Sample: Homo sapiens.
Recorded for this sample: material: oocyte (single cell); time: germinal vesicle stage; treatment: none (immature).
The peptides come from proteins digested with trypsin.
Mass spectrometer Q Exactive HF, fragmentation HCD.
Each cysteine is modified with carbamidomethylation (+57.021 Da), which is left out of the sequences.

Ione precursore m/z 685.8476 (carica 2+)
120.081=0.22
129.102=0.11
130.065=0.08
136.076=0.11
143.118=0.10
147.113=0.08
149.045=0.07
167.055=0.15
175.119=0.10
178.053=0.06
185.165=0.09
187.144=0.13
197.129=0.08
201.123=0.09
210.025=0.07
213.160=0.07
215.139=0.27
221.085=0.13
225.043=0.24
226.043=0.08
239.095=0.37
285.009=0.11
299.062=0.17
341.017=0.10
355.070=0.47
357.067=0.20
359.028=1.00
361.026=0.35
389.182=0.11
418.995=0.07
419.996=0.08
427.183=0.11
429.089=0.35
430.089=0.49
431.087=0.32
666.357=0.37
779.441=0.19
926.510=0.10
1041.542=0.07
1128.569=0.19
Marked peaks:
y1 +R: 175.119
y5: 666.357
y6 +I: 779.441
y7 +F: 926.510
y8 +D: 1041.542
y9 +S: 1128.569
b4-H2O: 427.183
a2: 215.139
F immonium: 120.081
Y immonium: 136.076
Proposed peptide: ELSDFISYLQR
Posterior probability: 90%
Modified residues: none
Molecular formula: C62H95N15O20
Theoretical neutral mass: 1369.6878 Da
Precursor mass error: -5.2 ppm
Intensity explained: 23%
Protein: Protein disulfide-isomerase A3 (PDIA3, P30101)
Protein positions: 472-482
Species: Homo sapiens
Precursor neutral mass: 1369.681 Da
Order taken from the database: E1-L2, S7-Q10